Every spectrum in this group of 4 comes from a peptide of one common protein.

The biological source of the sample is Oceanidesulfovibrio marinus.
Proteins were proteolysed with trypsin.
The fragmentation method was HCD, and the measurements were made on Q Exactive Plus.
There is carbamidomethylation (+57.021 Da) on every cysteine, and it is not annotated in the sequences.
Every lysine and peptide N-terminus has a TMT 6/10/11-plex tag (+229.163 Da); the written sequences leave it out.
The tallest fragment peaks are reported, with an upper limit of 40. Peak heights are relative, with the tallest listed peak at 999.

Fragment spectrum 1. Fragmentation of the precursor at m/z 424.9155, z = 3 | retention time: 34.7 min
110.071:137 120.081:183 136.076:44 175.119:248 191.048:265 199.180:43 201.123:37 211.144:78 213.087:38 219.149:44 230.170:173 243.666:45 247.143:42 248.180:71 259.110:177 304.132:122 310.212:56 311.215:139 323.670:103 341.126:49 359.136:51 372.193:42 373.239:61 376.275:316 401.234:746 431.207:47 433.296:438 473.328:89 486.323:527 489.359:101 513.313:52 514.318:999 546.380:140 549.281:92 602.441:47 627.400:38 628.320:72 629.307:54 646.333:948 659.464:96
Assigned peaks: [(175.12, "y1"), (549.28, "y4"), (646.33, "y5"), (323.67, "y5++"), (401.23, "b2"), (514.32, "b3"), (627.40, "b4"), (431.21, "y3-NH3"), (628.32, "y5-H2O"), (629.31, "y5-NH3"), (373.24, "a2"), (486.32, "a3"), (211.14, "int IP"), (341.13, "int PTC-H2O"), (359.14, "int PTC"), (230.17, "whole tag")]
Top hit: GNIIPTCLR (99%)

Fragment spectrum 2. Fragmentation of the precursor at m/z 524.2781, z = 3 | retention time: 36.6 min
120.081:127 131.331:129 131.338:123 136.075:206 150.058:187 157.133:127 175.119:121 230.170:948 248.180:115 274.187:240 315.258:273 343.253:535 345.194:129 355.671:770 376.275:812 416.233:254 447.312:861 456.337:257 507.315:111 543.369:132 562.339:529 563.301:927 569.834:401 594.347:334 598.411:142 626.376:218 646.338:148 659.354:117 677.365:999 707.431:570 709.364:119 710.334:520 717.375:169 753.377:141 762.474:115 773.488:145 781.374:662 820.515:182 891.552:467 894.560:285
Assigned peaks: [(376.28, "y1"), (447.31, "y2"), (562.34, "y3"), (677.37, "y4"), (416.23, "b2"), (563.30, "b3"), (710.33, "b4"), (781.37, "b5"), (659.35, "y4-H2O"), (646.34, "b4-CH4SO"), (717.38, "b5-CH4SO"), (753.38, "a5"), (120.08, "imm F"), (230.17, "whole tag")]
Top hit: ADFM[Oxidation]ALDDAK (99%)

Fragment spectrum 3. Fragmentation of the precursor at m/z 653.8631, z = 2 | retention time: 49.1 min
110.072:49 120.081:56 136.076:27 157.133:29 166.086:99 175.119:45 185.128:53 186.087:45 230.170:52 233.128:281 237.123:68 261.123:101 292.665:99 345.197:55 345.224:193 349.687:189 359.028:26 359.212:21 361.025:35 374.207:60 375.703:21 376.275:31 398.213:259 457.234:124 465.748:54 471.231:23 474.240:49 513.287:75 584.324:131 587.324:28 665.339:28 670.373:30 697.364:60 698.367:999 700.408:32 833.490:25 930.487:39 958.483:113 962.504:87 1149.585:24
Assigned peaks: [(175.12, "y1"), (345.22, "y3"), (833.49, "y7"), (359.21, "b1"), (474.24, "b2"), (587.32, "b3"), (700.41, "b4"), (962.50, "b6"), (120.08, "imm F"), (230.17, "whole tag")]
Top hit: EDLIFDLGR (99%)

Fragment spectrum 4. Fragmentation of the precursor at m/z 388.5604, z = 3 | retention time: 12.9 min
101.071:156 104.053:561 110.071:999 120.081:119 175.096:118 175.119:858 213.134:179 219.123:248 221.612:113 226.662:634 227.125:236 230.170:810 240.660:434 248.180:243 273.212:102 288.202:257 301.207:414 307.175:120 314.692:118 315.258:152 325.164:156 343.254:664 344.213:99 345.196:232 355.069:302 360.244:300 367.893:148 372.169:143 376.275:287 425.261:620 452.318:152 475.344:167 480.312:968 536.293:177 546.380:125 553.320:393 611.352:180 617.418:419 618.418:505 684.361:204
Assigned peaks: [(175.12, "y1"), (288.20, "y2"), (425.26, "y3"), (213.13, "y3++"), (553.32, "y4"), (684.36, "y5"), (343.25, "b1"), (480.31, "b2"), (240.66, "b2++"), (611.35, "b3"), (536.29, "y4-NH3"), (315.26, "a1"), (452.32, "a2"), (101.07, "imm Q"), (104.05, "imm M"), (110.07, "imm H"), (230.17, "whole tag")]
Top hit: LHMQHIR (99%)

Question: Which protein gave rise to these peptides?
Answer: Adenylyl-sulfate reductase subunit alpha (DQK91_00230, A0A6P1ZPA3).

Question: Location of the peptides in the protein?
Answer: EDLIFDLGR (103-111), GNIIPTCLR (328-336), LHMQHIR (606-612), ADFMALDDAK (626-635).

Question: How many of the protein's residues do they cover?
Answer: The coverage comes to 35 of 664 residues, or 5%.